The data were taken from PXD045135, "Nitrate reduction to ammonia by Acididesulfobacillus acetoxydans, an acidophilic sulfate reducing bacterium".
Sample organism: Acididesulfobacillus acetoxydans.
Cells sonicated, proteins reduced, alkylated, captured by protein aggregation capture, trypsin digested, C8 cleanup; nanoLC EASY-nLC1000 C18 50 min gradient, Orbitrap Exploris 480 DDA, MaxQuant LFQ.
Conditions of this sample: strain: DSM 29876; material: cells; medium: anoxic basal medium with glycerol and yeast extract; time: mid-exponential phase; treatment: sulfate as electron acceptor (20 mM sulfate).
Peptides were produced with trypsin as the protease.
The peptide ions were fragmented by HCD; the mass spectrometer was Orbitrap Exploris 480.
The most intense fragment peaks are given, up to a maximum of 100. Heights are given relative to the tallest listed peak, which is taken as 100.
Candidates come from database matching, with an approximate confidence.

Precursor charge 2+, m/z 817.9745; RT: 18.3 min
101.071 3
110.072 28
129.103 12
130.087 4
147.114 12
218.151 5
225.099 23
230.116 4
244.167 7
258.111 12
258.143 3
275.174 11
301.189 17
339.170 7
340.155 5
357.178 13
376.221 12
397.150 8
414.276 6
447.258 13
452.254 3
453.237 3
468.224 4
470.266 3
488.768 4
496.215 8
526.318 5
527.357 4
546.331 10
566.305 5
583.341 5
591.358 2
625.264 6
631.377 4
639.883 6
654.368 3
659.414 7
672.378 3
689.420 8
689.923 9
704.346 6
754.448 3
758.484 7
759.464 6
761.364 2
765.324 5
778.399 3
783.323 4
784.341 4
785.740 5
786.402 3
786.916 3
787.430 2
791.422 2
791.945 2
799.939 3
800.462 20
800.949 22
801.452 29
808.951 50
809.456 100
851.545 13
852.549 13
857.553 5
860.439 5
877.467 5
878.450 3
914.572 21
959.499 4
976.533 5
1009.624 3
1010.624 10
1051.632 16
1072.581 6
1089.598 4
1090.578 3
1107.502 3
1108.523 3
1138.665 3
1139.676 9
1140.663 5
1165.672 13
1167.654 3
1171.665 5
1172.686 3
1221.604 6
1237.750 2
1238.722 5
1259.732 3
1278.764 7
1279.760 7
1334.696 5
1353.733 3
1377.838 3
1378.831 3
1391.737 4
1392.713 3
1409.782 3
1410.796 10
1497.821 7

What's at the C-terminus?
Lysine, i.e. K.

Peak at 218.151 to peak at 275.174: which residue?
The peaks are 57.023 apart, matching glycine (G) with residue mass 57.021.

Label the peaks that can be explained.
147.114 (y1 +K); 218.151 (y2 +A); 275.174 (y3 +G); 376.221 (y4 +T); 447.258 (y5 +A); 546.331 (y6 +V); 659.414 (y7 +I); 758.484 (y8 +V); 857.553 (y9 +V); 914.572 (y10 +G); 1051.632 (y11 +H); 526.318 (y11^2); 1165.672 (y12 +N); 583.341 (y12^2); 1278.764 (y13 +L); 639.883 (y13^2); 1377.838 (y14 +V); 689.420 (y14^2); 258.111 (b2 +QE); 357.178 (b3 +V); 470.266 (b4 +L); 778.399 (b7 +NHG); 877.467 (b8 +V); 976.533 (b9 +V); 488.768 (b9^2); 1089.598 (b10 +I); 1259.732 (b12 +VA); 129.103 (y1-H2O); 130.087 (y1-NH3); 258.143 (y3-NH3); 631.377 (y13-NH3^2); 339.170 (b3-H2O); 340.155 (b3-NH3); 452.254 (b4-H2O); 453.237 (b4-NH3); 566.305 (b5-H2O); 704.346 (b6-NH3); 761.364 (b7-NH3); 860.439 (b8-NH3); 959.499 (b9-NH3); 1072.581 (b10-NH3); 1171.665 (b11-NH3); 672.378 (b13-NH3^2); 101.071 (a1); 230.116 (a2); 809.456 (prec-NH3^2); 110.072 (H immonium); 689.923 (y14^2 isotope); 1279.760 (y13 isotope); 1378.831 (y14 isotope)

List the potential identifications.
QEVLNHGVVIVATGAK (99%)
Apparently also in the isolation window: HSGDVEGTPGAVLIGPK (2+), giving 225.099 (b2); 244.167 (y2); 301.189 (y3); 397.150 (b4); 414.276 (y4); 527.357 (y5); 625.264 (b6); 851.545 (y9); 1409.782 (y15)